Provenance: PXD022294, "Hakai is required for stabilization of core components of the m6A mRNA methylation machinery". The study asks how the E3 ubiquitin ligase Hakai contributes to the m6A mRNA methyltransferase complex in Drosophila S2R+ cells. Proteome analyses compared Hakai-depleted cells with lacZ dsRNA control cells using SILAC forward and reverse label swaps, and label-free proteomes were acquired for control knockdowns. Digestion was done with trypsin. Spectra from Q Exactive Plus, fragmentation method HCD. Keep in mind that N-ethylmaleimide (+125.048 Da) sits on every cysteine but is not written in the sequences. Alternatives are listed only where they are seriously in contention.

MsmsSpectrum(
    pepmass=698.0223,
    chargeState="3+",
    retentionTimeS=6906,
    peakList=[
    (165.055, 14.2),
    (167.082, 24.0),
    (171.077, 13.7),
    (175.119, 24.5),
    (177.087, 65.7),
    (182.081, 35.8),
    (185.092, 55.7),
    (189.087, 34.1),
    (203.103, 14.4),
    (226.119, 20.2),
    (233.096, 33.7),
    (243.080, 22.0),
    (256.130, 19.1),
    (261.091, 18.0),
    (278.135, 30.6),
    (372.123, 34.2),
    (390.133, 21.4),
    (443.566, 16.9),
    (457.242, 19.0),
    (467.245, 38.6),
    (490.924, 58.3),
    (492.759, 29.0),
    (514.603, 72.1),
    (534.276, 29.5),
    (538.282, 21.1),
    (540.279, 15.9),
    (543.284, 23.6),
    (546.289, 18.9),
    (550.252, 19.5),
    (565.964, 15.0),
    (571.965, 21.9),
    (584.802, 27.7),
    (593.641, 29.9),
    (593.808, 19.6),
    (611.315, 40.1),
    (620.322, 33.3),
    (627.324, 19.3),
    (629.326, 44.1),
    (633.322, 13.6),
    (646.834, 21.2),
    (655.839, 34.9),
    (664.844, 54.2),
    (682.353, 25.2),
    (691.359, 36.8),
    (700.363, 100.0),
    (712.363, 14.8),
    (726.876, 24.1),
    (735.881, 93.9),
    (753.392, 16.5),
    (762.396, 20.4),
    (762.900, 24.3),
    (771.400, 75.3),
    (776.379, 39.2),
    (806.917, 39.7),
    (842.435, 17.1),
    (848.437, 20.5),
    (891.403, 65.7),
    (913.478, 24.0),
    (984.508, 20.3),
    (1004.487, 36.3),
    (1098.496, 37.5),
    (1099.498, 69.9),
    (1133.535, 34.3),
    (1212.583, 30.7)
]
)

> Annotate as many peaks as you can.
y2 177.087, y3 278.135, b6 771.400, b7 842.435, b8 913.478, b8^2 457.242, b9 984.508, b9^2 492.759, b10^2 543.284, b11^2 593.808, b12^2 629.326, b13^2 664.844, b14^2 700.363, b15^2 735.881, b17^2 806.917, b6-18 753.392, b10-18^2 534.276, b11-18^2 584.802, b12-18^2 620.322, b13-18^2 655.839, b14-18^2 691.359, b15-18^2 726.876, b16-18^2 762.396, b18-18^2 848.437, internal TS-18 171.077, internal TT-18 185.092, internal TS 189.087, internal TT 203.103, b16-18^2+i 762.900

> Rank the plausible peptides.
DRLKEEAAATTAAAAAATTTSA 99%

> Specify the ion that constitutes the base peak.
The ion b14^2 accounts for m/z 700.363: the first 14 residues (DRLKEEAAATTAAA), charge 2+.

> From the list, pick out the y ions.
y2 and y3.